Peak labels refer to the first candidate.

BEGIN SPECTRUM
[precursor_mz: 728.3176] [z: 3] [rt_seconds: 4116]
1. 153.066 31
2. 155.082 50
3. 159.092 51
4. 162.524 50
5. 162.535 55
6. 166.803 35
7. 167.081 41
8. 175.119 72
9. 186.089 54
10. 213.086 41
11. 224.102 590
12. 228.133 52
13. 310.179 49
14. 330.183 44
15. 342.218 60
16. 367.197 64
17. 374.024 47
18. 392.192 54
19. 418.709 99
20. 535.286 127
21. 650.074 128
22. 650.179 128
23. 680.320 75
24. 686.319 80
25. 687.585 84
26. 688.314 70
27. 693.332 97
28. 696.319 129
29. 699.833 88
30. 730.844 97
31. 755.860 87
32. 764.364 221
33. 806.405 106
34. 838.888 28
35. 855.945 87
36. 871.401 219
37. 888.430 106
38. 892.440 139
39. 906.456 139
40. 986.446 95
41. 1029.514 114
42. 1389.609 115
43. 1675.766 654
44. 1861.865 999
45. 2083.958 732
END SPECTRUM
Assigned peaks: 1861.865 y17+ | 1675.766 y15+ | 224.102 b3-H3PO4+ | 892.440 y8+ | 535.286 y5+ | 730.844 y13++ | 686.319 y12-H2O++ | 367.197 y3+ | 159.092 imm W | 155.082 internal-PG | 310.179 y2+ | 167.081 b2-H3PO4+
Candidate peptides:
1. S(ph)PGSVSQASSWHEVEPAGYK: 98%
Elemental formula: C92H136N25O35P
Monoisotopic mass: 2181.9368 Da
Bond coverage: 7 of 19
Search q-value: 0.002
Source protein: Nuclear factor 1 (LOC113064866, A0A6P6M4W6)
Protein positions: 323-342
Order taken from the database: S1-G3, S4-V5, S6-Q7, A8-H12, E13-E15, P16-A17, Y19-K20

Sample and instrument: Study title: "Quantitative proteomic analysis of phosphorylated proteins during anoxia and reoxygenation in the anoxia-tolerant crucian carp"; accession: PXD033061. Source species: Carassius carassius. The sample: material: brain; extract: phosphopeptides (TiO2 enrichment). Proteins were subjected to digestion with trypsin. Source instrument: Q Exactive.